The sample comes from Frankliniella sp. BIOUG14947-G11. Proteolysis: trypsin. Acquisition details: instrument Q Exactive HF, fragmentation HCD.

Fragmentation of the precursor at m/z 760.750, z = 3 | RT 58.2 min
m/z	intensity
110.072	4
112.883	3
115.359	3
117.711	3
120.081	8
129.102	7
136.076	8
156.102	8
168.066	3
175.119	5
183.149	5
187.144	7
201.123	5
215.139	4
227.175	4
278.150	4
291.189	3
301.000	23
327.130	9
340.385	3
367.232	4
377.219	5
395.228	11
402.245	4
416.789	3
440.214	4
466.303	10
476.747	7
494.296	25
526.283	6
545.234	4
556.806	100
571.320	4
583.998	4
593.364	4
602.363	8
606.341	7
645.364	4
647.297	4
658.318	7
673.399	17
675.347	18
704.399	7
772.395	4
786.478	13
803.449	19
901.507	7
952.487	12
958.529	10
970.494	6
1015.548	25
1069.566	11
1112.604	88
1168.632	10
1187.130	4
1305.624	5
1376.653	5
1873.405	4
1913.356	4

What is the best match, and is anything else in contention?
1. VGINYQPPTVVPGGDLAK[Lactyl]VQR 90%

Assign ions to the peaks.
175.119 y1 | 402.245 y3 | 602.363 y4 | 673.399 y5 | 786.478 y6 | 901.507 y7 | 958.529 y8 | 1015.548 y9 | 1112.604 y10 | 556.806 y10++ | 606.341 y11++ | 803.449 y15++ | 675.347 b6 | 772.395 b7 | 970.494 b9 | 1069.566 b10 | 1168.632 b11 | 658.318 b6-NH3 | 952.487 b9-H2O | 129.102 a2 | 201.123 TV internal | 327.130 PGGD internal | 395.228 PPTV internal | 440.214 PGGDL internal | 494.296 PPTVV internal | 136.076 immonium Y

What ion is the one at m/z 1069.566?
The peak at m/z 1069.566 belongs to b10, i.e. the first 10 residues (VGINYQPPTV), charge 1+.

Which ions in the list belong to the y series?
y1, y3, y4, y5, y6, y7, y8, y9, y10, y11 and y15.

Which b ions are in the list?
b6, b7, b9, b10 and b11.

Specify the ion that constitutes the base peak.
m/z 556.806 is identified as y10++, representing the last 10 residues (PGGDLAKVQR), charge 2+.